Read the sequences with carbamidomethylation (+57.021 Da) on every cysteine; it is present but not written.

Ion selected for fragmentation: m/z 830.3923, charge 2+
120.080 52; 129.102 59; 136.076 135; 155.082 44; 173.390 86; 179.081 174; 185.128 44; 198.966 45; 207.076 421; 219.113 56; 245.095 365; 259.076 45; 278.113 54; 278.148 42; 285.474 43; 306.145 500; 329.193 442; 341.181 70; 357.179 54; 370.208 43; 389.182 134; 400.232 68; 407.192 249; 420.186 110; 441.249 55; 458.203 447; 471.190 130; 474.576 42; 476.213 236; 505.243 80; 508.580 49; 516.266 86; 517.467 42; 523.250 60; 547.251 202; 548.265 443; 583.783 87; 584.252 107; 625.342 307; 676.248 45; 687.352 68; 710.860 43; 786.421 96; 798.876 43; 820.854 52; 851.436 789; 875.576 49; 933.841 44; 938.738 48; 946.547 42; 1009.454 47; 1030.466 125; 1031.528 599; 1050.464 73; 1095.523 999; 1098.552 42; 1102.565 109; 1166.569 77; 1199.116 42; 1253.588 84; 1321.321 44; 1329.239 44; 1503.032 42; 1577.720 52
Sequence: (carb)-YVTSAPM(ox)PEPQAPGR (prob. 0.85); else anything else (prob. 0.15)
Formula: C71H110N20O24S
Monoisotopic mass: 1658.7723 Da
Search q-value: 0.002
Neutral mass: 1658.770 Da
Residues whose order the peaks leave open: P6-M7, P8-E9, P10-Q11, P13-R15
Matched peaks:
329.193 y3
400.232 y4
625.342 y6
851.436 y8
1095.523 y10
548.265 y10++
1166.569 y11
583.783 y11++
1253.588 y12
207.076 b1
306.145 b2
407.192 b3
1031.528 y10-CH4SO
516.266 y10-CH4SO++
1102.565 y11-CH4SO
389.182 b3-H2O
476.213 b4-H2O
547.251 b5-H2O
179.081 a1
278.148 a2
155.082 int. PG
245.095 int. PM(ox)
357.179 int. TSAP
471.190 int. PM(ox)PE
523.250 int. PEPQA
136.076 immonium Y

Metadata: Experimental condition: organism: human gut microbiota; material: fecal microbes (stool). Proteolysis was carried out with trypsin. Setup: Orbitrap Fusion, HCD.